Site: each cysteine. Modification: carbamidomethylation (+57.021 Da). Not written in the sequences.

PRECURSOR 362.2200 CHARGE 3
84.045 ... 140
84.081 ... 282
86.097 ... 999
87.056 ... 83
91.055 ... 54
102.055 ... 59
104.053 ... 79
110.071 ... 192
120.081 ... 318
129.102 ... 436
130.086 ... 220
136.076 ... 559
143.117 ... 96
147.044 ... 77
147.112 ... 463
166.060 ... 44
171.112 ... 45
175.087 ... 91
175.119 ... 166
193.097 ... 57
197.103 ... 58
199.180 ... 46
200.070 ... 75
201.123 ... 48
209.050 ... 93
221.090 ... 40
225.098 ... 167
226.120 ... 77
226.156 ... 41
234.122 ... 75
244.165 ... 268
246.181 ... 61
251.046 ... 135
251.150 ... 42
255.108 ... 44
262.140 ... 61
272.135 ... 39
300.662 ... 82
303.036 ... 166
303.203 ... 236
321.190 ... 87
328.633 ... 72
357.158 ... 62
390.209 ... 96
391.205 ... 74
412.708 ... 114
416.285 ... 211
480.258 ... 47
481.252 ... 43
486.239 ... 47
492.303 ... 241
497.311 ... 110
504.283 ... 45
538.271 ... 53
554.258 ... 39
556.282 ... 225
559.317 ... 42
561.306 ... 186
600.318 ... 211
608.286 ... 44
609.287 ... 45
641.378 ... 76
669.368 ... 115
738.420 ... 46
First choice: TGRPSGIIGVK
P(correct): 99%
Precursor mass error: -1.7 ppm
Intensity explained: 41%
Bonds covered: 6 of 10
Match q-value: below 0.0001
Observed mass: 1083.638 Da
Peak identities:
ion	m/z
imm K-NH3	84.081
imm L/I	86.097
y1-H2O	129.102
y1-NH3	130.086
y1	147.112
y2	246.181
y3	303.203
y4	416.285
b5-H2O	481.252
y10^2	492.303
b6-H2O	538.271
b6	556.282
b7	669.368

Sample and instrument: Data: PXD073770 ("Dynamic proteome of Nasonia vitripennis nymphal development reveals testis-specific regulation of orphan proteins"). This one is from Nasonia vitripennis. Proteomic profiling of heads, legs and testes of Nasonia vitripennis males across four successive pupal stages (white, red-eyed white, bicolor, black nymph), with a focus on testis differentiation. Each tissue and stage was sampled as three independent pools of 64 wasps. The proteins were cleaved with trypsin. Tandem mass spectra were obtained on Q Exactive HF.